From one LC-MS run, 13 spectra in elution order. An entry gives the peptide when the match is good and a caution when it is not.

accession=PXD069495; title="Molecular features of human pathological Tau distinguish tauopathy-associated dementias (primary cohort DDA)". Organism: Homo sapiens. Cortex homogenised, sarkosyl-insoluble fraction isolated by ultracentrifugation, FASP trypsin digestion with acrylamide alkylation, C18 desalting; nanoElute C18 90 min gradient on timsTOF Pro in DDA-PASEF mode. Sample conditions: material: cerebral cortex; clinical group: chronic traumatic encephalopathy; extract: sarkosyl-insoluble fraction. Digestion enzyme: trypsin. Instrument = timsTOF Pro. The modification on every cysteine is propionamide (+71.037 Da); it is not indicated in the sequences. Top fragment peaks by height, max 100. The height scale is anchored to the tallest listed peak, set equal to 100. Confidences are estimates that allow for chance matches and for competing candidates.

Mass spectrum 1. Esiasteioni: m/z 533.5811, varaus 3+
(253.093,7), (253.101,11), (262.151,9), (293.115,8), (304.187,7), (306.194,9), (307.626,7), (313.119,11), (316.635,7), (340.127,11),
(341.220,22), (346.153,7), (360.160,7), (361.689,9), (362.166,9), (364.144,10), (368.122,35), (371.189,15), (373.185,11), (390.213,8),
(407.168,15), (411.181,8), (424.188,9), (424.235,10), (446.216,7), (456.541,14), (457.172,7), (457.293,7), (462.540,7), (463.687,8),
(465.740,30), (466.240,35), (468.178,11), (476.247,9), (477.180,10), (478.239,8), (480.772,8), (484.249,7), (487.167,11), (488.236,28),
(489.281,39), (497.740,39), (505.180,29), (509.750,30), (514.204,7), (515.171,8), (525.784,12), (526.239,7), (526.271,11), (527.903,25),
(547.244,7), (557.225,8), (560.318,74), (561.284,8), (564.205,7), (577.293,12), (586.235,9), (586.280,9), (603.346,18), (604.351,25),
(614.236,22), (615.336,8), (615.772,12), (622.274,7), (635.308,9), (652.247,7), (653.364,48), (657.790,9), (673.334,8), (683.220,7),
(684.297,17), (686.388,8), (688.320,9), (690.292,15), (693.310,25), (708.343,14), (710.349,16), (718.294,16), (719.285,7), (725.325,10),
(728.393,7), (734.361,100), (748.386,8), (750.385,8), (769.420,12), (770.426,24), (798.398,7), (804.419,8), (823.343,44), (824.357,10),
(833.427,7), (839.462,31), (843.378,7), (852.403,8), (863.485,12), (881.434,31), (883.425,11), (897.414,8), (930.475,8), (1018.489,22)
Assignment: NVHDN[Deamidated]HFCAVNTR
Estimated probability: 90%
Next best: N[Deamidated]VHDNHFCAVNTR (confidence 5%)
The doubt is over which residue is modified.
Calculated monoisotopic mass: 1597.7056 Da; Mass error: +9.9 ppm; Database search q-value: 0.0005; Species: Homo sapiens
Fragment assignments, assuming the first:
368.122  int. HDN[Deamidated]
373.185  y3-NH3
390.213  y3
462.540  y11+++
489.281  y4
505.180  int. HDN[Deamidated]H
509.750  y8++
527.903  precursor-NH3+++
560.318  y5
564.205  b5-NH3
615.772  y10-H2O++
684.297  y11-H2O++
693.310  y11++
718.294  b6
734.361  y6
881.434  y7
1018.489  y8

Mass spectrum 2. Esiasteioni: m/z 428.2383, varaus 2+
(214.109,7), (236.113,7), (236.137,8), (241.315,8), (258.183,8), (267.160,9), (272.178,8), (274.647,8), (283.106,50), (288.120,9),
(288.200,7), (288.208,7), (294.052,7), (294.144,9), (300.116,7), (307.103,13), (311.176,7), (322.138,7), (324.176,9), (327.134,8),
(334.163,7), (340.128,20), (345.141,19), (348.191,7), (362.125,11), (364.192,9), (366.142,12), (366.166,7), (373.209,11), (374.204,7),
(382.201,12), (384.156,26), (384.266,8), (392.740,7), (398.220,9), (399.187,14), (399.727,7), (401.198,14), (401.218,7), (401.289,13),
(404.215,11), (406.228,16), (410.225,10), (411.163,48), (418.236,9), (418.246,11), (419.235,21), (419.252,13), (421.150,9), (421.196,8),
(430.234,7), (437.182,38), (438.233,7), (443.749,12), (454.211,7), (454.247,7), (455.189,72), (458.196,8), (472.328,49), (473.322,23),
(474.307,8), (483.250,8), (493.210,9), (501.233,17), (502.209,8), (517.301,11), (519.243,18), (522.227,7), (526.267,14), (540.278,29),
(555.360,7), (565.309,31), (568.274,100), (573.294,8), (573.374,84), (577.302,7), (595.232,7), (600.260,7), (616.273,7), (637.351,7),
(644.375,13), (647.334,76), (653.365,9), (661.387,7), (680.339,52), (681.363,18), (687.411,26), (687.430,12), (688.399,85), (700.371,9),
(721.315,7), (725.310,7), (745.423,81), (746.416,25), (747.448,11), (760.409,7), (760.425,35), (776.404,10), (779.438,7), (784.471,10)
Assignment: unassigned

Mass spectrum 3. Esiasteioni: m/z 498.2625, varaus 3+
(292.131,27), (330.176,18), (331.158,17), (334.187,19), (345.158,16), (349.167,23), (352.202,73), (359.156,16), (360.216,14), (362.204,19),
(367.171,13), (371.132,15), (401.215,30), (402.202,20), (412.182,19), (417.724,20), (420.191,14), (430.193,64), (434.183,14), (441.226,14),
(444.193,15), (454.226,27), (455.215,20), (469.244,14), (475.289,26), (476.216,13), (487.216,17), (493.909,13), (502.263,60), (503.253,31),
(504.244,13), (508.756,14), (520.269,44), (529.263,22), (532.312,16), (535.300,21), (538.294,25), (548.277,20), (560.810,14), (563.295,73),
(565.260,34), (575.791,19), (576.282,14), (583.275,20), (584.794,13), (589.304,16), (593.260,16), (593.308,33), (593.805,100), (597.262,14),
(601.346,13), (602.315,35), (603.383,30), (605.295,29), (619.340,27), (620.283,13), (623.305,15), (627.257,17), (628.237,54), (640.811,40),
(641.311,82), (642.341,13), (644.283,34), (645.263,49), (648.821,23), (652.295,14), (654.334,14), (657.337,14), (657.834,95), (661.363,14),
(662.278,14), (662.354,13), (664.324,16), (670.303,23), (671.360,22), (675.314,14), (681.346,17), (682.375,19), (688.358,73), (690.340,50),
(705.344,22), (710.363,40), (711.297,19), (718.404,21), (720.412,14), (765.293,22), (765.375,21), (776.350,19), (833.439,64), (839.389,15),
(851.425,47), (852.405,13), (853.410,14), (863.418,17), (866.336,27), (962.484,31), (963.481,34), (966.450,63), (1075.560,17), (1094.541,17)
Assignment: none found

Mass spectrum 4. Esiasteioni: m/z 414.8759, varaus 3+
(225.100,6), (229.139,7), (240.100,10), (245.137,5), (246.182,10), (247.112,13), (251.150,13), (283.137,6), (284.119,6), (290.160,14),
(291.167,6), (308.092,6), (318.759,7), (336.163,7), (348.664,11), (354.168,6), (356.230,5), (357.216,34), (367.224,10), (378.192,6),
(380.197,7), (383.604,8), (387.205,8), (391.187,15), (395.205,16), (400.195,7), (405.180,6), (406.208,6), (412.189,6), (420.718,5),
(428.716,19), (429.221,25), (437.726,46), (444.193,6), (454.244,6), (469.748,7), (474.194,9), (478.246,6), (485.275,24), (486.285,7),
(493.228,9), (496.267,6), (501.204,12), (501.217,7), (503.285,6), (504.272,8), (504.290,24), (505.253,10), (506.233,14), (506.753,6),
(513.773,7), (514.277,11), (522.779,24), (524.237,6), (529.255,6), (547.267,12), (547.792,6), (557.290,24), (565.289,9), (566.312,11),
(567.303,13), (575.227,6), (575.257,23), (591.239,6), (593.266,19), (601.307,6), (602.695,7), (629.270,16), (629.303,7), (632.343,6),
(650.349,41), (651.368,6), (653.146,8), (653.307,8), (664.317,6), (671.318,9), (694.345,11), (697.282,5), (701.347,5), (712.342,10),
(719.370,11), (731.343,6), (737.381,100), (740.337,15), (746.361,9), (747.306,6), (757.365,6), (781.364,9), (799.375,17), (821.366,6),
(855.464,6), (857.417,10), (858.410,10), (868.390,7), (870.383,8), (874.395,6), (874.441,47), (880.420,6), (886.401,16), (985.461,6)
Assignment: ES[Dehydrated]GLHSFEQVK
Estimated probability: 85%
Next best: none
Calculated monoisotopic mass: 1241.6041 Da; Mass error: +1.5 ppm; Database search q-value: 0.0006; Species: Homo sapiens
Fragment assignments:
225.100  int. HS
246.182  y2
251.150  int. LH
356.230  y3-H2O
357.216  y3-NH3
395.205  int. GLHS
405.180  int. FEQ
428.716  y7-H2O++
437.726  y7++
485.275  y4-H2O
503.285  y4
506.233  b5
513.773  y9-H2O++
522.779  y9++
557.290  y10++
575.257  b6-H2O
593.266  b6
632.343  y5-H2O
650.349  y5
712.342  a7
719.370  y6-H2O
737.381  y6
740.337  b7
857.417  y7-NH3
874.441  y7

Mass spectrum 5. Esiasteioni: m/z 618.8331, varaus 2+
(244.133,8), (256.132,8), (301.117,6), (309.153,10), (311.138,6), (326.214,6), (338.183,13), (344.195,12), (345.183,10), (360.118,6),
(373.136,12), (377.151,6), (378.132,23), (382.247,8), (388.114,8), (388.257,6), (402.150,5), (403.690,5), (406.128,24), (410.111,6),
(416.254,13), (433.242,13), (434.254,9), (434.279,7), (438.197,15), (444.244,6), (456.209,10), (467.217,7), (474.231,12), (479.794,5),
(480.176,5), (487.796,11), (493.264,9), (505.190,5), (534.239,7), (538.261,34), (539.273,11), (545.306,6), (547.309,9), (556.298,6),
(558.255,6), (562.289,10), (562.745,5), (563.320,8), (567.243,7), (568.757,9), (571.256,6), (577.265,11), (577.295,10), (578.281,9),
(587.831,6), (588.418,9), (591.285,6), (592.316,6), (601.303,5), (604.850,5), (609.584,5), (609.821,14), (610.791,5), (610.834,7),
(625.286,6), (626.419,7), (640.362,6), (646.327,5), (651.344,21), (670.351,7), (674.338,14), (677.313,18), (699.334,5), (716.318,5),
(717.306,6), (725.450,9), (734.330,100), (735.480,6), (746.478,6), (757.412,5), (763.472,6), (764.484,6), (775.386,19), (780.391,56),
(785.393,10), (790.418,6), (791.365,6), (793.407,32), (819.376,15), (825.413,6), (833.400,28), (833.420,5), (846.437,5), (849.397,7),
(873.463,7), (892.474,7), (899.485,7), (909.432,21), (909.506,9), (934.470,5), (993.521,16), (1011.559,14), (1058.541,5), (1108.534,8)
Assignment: KDTVFEEQIK
Estimated probability: 60%
Next best: none
Fragment assignments:
244.133  b2
388.257  y3
444.244  b4
609.821  precursor-H2O++
775.386  y6-H2O
793.407  y6
849.397  b7
892.474  y7
993.521  y8
1108.534  y9

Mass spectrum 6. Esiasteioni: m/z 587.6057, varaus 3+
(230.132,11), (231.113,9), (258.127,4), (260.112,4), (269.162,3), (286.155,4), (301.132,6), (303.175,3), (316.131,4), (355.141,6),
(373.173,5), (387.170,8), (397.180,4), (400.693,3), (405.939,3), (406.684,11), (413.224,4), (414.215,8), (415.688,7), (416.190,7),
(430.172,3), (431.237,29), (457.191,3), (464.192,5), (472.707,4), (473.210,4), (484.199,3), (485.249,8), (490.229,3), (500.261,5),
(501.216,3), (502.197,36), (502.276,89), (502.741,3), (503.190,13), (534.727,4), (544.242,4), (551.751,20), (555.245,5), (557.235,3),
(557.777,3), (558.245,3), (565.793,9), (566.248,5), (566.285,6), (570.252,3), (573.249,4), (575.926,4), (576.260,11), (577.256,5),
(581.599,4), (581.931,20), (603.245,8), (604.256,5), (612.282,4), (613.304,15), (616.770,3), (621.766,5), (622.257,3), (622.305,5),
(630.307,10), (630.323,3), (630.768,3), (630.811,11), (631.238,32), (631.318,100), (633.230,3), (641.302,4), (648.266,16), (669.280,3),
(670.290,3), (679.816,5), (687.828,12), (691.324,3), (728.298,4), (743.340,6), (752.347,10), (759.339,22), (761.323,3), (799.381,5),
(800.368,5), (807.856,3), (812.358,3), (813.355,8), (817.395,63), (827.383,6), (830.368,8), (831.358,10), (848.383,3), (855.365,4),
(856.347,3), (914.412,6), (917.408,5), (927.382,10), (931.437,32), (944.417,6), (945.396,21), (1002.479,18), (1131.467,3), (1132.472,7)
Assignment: QFE[Dehydrated]DEKANWEAQQR
Estimated probability: 80%
Next best: QFED[Dehydrated]EKANWEAQQR (confidence 5%)
The doubt is over which residue is modified.
Species: Homo sapiens
Fragment assignments, assuming the first:
258.127  b2-H2O
286.155  y2-NH3
301.132  int. NW
303.175  y2
316.131  int. WE
373.173  int. DEK
387.170  b3
400.693  y6-NH3++
406.684  b7-H2O++
413.224  y3-H2O
414.215  y3-NH3
415.688  b7++
416.190  b7++ M+1
430.172  int. NWE
431.237  y3
464.192  b8-NH3++
472.707  b8++
473.210  b8++ M+1
485.249  y4-NH3
500.261  int. KANW
502.197  b4
502.276  y4
557.235  b9-NH3++
565.793  y9++
581.599  precursor-H2O+++
581.931  precursor-NH3+++
603.245  a5
613.304  y5-H2O
621.766  b10-NH3++
630.307  y10++
630.811  y10++ M+1
631.238  b5
631.318  y5
687.828  y11++
743.340  y12++
759.339  b6
799.381  y6-H2O
800.368  y6-NH3
807.856  y13-H2O++
812.358  b7-H2O
813.355  b7-NH3
817.395  y6
830.368  b7
914.412  y7-NH3
927.382  b8-NH3
931.437  y7
944.417  b8
1002.479  y8

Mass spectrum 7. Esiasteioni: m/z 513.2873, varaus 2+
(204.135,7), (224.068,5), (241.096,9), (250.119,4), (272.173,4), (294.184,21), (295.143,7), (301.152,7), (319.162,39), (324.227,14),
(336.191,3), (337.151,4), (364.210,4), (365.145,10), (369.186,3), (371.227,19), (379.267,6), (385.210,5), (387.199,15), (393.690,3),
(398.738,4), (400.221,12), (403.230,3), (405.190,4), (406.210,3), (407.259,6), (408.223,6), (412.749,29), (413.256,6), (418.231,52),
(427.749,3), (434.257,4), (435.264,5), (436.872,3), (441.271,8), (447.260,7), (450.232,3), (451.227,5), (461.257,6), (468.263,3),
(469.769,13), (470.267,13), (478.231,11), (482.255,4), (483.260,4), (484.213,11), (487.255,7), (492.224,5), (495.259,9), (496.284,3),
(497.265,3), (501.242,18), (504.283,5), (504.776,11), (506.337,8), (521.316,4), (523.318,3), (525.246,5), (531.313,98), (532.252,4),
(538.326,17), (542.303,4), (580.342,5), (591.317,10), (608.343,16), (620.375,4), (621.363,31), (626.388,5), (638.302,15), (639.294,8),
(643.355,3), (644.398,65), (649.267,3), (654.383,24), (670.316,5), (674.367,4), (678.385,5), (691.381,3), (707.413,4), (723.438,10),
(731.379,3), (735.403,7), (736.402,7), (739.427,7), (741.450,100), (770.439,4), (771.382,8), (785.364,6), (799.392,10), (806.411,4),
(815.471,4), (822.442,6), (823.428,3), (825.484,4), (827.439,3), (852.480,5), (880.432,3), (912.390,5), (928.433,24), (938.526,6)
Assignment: SNT[Dehydrated]PILVDGK
Estimated probability: 90%
Next best: none
Calculated monoisotopic mass: 1024.5553 Da; Mass error: +4.6 ppm; Species: Homo sapiens
Fragment assignments:
204.135  y2
294.184  int. T[Dehydrated]PI
295.143  int. NT[Dehydrated]P
301.152  y3-H2O
319.162  y3
324.227  int. PIL
365.145  b4-NH3
371.227  y7++
385.210  int. LVDG
400.221  y4-H2O
408.223  int. NT[Dehydrated]PI
412.749  y8++
418.231  y4
441.271  int. ILVD
461.257  y9-NH3++
469.769  y9++
470.267  y9++ M+1
478.231  b5-NH3
495.259  b5
504.283  precursor-H2O++
504.776  precursor-NH3++
531.313  y5
538.326  int. PILVD
591.317  b6-NH3
608.343  b6
626.388  y6-H2O
644.398  y6
707.413  b7
723.438  y7-H2O
741.450  y7
822.442  b8
938.526  y9

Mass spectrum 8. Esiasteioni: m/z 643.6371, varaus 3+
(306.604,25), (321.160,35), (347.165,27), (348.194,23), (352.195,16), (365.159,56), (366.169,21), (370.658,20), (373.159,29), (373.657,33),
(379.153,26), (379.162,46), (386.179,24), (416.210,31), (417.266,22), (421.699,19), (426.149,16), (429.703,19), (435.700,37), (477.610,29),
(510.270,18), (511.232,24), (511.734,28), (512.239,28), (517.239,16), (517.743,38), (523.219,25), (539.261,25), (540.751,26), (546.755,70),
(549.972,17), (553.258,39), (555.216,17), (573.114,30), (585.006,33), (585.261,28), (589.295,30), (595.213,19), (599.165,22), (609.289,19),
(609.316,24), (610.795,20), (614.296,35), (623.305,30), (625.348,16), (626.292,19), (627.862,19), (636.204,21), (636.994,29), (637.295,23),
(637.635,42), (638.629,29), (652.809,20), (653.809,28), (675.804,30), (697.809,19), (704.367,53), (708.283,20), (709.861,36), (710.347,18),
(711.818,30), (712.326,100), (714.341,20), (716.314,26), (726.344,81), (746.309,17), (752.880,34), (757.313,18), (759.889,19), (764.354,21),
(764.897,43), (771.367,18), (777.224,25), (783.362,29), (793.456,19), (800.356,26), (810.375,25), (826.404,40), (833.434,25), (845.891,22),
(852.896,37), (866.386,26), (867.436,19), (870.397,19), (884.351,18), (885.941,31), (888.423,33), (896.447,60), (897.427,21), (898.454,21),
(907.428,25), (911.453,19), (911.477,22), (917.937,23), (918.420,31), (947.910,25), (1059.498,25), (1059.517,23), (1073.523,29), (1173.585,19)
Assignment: [Formyl]-HEMPPHIYAISESAYR
Estimated probability: 25%
Next best: none
Fragment assignments:
321.160  y2-NH3
379.162  b6++
426.149  b3
435.700  b7++
517.239  b8++
609.289  b10++
637.635  precursor-H2O+++
652.809  b11++
712.326  y6
757.313  b6
870.397  b7
896.447  y8
1059.517  y9

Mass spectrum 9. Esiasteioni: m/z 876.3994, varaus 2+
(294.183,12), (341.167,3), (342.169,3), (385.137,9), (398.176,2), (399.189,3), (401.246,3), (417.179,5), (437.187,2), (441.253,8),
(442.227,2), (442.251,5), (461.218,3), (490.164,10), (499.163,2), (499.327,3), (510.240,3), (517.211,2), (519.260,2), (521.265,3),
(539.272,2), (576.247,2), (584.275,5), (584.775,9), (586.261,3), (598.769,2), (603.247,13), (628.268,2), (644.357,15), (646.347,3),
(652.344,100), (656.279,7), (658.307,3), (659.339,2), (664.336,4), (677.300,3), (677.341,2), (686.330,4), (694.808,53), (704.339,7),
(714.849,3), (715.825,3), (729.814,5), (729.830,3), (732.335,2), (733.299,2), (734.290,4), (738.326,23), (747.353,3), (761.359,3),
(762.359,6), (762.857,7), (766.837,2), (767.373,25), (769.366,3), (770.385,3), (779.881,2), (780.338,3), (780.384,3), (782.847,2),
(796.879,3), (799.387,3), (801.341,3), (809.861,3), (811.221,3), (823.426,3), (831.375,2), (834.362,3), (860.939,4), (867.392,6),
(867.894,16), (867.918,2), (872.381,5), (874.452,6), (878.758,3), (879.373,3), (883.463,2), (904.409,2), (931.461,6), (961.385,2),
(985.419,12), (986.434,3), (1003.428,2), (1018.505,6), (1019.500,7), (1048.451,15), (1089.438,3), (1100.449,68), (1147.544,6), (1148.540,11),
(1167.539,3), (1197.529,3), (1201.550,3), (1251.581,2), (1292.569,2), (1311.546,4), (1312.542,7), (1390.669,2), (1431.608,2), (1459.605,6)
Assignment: DACELESGTEPCVVR isolated at M+2
Estimated probability: 75%
Next best: none
Fragment assignments:
490.164  b4
603.247  b5
644.357  y5
686.330  y12-H2O++
874.452  y7
931.461  y8
1018.505  y9
1019.500  y9 M+1
1147.544  y10
1148.540  y10 M+1

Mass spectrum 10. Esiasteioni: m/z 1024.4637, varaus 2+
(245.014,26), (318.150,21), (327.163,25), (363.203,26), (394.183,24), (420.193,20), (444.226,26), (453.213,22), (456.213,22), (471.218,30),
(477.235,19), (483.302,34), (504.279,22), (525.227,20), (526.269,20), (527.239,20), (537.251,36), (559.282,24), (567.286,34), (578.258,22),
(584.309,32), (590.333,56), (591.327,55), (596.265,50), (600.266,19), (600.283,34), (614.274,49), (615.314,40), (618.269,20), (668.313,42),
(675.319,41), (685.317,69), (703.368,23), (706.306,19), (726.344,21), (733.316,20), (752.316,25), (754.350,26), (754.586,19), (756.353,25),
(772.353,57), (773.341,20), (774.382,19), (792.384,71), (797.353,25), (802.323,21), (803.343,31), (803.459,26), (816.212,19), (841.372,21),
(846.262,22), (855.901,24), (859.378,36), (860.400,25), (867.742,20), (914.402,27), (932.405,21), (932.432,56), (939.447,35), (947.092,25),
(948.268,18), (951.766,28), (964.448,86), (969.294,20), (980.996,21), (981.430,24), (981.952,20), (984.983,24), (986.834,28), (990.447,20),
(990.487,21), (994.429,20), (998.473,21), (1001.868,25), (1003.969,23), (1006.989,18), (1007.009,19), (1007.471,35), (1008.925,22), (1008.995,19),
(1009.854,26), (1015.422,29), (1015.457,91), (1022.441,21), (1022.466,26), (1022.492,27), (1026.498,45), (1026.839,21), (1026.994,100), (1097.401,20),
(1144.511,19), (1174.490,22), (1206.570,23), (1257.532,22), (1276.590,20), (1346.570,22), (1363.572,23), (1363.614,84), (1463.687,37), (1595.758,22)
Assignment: SPPSSSAASSYSFSDLNSTR
Estimated probability: 98%
Next best: none
Calculated monoisotopic mass: 2046.9130 Da; Mass error: -0.1 ppm; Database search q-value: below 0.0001; Species: Homo sapiens
Fragment assignments:
363.203  y3
456.213  b5
477.235  y4
525.227  b6-H2O
590.333  y5
596.265  b7-H2O
614.274  b7
685.317  b8
754.350  b9-H2O
772.353  b9
774.382  y7-H2O
792.384  y7
841.372  b10-H2O
859.378  b10
932.432  y18++
939.447  y8
1015.457  precursor-H2O++
1022.441  b11
1026.498  y9
1276.590  y11
1346.570  y12-NH3
1363.614  y12

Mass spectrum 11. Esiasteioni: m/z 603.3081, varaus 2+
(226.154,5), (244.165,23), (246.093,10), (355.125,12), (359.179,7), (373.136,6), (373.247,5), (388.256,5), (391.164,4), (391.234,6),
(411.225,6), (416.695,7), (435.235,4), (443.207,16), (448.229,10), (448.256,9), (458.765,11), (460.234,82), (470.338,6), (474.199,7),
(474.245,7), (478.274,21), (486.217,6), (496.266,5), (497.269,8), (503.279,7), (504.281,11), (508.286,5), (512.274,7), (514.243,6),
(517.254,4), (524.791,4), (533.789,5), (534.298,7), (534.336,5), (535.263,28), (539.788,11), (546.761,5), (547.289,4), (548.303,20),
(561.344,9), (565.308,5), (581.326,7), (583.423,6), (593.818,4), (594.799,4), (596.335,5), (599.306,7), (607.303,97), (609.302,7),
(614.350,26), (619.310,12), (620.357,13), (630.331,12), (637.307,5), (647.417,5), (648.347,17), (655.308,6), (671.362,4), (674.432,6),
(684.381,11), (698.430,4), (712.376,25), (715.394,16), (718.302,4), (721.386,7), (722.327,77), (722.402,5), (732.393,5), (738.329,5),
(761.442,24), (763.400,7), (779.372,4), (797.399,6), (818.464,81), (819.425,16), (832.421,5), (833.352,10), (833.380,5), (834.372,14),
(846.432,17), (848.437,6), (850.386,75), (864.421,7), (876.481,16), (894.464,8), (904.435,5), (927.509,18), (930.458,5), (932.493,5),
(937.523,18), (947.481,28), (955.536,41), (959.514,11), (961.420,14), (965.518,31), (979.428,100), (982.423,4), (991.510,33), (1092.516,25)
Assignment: LIEQDFPGMR
Estimated probability: 50%
Next best: LLEQDFPGMR (confidence 50%)
Leucine and isoleucine cannot be told apart here.
Fragment assignments, assuming the first:
355.125  int. EQD-H2O
373.136  int. EQD
391.164  int. QDF
416.695  y7-H2O++
443.207  y4-NH3
460.234  y4
486.217  int. IEQD
546.761  y9++
599.306  b5
607.303  y5
722.327  y6
833.352  y7-NH3
850.386  y7
961.420  y8-H2O
979.428  y8
1092.516  y9

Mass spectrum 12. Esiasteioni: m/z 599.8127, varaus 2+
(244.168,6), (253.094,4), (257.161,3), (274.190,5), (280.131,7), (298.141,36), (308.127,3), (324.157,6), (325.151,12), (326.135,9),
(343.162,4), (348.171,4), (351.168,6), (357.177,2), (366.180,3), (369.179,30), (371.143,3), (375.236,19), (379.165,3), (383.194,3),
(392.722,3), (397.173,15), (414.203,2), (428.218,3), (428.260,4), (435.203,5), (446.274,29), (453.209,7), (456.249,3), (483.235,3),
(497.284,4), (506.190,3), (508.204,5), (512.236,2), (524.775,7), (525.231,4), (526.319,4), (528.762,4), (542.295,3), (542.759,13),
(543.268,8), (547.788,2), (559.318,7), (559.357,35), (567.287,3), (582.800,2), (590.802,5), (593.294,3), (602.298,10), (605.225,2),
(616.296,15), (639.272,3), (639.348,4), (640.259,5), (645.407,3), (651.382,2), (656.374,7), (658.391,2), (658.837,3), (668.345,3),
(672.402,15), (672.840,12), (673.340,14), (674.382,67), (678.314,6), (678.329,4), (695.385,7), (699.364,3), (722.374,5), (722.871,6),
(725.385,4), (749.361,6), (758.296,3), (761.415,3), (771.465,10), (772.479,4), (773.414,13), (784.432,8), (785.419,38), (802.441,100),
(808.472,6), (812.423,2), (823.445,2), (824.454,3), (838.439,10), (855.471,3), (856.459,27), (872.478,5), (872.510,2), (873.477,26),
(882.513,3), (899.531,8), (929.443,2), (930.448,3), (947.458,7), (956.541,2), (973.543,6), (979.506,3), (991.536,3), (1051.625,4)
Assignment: DN[Ammonia-loss]LAQDLATVR
Estimated probability: 70%
Next best: none
Fragment assignments:
257.161  y2-NH3
274.190  y2
298.141  a3
308.127  b3-H2O
326.135  b3
357.177  int. QDL
369.179  a4
375.236  y3
379.165  b4-H2O
392.722  y7-H2O++
397.173  b4
428.218  int. LAQD
428.260  y4-H2O
446.274  y4
508.204  b5-NH3
525.231  b5
542.295  y10++
559.357  y5
590.802  precursor-H2O++
640.259  b6
656.374  y6-H2O
674.382  y6
784.432  y7-H2O
785.419  y7-NH3
802.441  y7
855.471  y8-H2O
856.459  y8-NH3
873.477  y8

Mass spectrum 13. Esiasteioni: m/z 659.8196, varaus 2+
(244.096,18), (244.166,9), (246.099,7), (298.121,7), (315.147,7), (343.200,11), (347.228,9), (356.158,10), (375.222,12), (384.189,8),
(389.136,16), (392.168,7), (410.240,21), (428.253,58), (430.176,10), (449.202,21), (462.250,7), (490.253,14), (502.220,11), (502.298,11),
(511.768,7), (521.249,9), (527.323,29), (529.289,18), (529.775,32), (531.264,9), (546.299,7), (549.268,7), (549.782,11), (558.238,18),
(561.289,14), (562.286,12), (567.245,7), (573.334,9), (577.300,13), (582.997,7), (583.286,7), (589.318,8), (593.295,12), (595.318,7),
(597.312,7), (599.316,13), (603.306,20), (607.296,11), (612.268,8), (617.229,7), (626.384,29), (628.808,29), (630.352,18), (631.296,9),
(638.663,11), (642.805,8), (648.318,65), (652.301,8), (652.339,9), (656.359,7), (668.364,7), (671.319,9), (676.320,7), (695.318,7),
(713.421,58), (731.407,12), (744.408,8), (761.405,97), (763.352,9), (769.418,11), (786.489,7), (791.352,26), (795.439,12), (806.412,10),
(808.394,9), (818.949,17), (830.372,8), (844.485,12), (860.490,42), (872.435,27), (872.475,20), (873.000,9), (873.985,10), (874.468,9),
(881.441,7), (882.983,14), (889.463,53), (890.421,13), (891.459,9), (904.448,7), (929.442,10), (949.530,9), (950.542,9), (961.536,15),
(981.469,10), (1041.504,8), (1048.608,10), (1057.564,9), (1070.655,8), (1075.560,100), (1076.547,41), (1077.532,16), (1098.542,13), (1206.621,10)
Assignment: N[Deamidated]QWQLSADDLK
Estimated probability: 80%
Next best: NQ[Deamidated]WQLSADDLK (confidence 15%)
The doubt is over which residue is modified.
Species: Homo sapiens
Fragment assignments, assuming the first:
244.096  b2
375.222  y3
430.176  b3
490.253  y4
558.238  b4
561.289  y5
593.295  y10-H2O++
631.296  y6-NH3
648.318  y6
671.319  b5
761.405  y7
872.435  y8-NH3
889.463  y8
1075.560  y9